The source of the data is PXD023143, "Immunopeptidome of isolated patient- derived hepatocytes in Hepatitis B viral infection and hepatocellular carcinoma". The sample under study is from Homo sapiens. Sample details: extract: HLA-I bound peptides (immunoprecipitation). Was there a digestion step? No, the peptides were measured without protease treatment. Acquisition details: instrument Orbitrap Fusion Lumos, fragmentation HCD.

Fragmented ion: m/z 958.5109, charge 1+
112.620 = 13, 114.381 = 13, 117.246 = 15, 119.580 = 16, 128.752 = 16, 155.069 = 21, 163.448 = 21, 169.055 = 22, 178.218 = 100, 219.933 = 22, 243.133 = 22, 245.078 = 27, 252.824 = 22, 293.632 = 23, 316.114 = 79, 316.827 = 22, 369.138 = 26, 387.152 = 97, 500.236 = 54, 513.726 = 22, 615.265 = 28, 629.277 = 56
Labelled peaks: 245.078 [b2 +DE]; 316.114 [b3 +A]; 387.152 [b4 +A]; 500.236 [b5 +L]; 629.277 [b6 +E]; 369.138 [b4-H2O]; 243.133 [int LE]
Ranking:
  DEAALEVVL 99%
Molecular formula: C42H71N9O16
Precursor mass error: +1.8 ppm
Matched intensity: 49%
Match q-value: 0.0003
From protein: DNA replication licensing factor MCM2 (MCM2, P49736)
Residues: 260-268
Organism: Homo sapiens
Order not shown by the fragments: D1-E2, V7-L9